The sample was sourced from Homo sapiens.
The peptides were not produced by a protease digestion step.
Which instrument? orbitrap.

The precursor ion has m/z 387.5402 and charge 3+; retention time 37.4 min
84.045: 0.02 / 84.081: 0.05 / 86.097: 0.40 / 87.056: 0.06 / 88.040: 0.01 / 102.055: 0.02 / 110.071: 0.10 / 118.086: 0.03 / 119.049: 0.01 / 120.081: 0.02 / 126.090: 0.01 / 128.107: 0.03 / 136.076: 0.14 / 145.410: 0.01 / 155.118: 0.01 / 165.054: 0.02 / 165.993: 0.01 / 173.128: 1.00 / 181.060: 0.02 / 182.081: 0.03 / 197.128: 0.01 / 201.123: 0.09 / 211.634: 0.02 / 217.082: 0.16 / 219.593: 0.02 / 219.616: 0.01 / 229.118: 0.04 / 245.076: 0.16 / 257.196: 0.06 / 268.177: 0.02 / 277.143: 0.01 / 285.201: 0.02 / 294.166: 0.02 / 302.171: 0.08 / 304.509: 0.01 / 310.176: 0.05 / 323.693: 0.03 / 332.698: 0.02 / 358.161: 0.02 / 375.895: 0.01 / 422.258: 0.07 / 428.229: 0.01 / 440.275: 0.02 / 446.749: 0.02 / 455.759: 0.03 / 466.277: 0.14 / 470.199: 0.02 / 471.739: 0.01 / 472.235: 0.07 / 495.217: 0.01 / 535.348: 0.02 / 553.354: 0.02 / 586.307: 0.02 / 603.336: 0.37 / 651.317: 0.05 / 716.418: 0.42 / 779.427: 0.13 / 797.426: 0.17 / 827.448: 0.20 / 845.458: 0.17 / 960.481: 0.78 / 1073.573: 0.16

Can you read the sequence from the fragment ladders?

Precursor (3+) at m/z 387.5402: neutral mass 1159.599 Da.

y ladder (C-terminus first), start = water + proton (19.018):
y1 182.081: +163.063 = Y
y2 310.176: +128.095 = K
y3 466.277: +156.101 = R
y4 603.336: +137.059 = H
y5 716.418: +113.082 = L/I
y6 845.458: +129.040 = E
y7 960.481: +115.023 = D
y8 1073.573: +113.092 = L/I
Last y ion to whole peptide (MH+): 87.03 = S

The matching peptide is SLDELHRKY; 1159.599 Da is its calculated mass. These steps cannot tell L from I.

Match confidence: firm, 99%
Marked peaks: 182.081: y1+ | 310.176: y2+ | 466.277: y3+ | 603.336: y4+ | 302.171: y4++ | 716.418: y5+ | 845.458: y6+ | 960.481: y7+ | 1073.573: y8+ | 201.123: b2+ | 586.307: y4-NH3+ | 827.448: y6-H2O+ | 471.739: y7-H2O++ | 472.235: y7-NH3++ | 173.128: a2+ | 217.082: internal DE-CO | 229.118: internal LD | 245.076: internal DE | 285.201: internal RK | 294.166: internal HR | 358.161: internal LDE | 422.258: internal HRK | 495.217: internal DELH | 535.348: internal LHRK | 84.045: Imm-E-H2O | 84.081: Imm-K-NH3 | 86.097: Imm-L/I | 88.040: Imm-D | 102.055: Imm-E | 110.071: Imm-H | 136.076: Imm-Y